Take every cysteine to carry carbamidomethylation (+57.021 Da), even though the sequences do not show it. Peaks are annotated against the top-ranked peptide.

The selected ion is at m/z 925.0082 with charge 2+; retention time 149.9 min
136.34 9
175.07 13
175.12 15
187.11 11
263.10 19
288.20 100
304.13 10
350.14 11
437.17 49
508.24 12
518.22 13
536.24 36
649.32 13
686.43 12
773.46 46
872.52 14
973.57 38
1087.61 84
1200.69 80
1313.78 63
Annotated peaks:
y1 175.12
y2 288.20
y6 686.43
y7 773.46
y8 872.52
y9 973.57
y10 1087.61
y11 1200.69
y12 1313.78
b2 175.07
b4 437.17
b5 536.24
b6 649.32
b3-H2O 304.13
b5-H2O 518.22
a5 508.24
int VS 187.11
int FD 263.10
int SFD 350.14
Best match: SSFDVILNTVSAVIDLR
Match probability: 99%
Chemical formula: C82H137N21O27
Calculated mass: 1847.9993 Da
Error: +1.4 ppm
Backbone bonds with an ion: 11 of 16
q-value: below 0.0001
Neutral mass: 1848.002 Da
Order taken from the database: F3-D4, A12-D15

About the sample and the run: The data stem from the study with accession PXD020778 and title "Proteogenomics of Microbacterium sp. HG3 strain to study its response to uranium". The biological material was derived from Microbacterium sp. Conditions of this sample: strain: HG3. Digestion of the proteins employed trypsin. Note that the instrument was Q Exactive HF.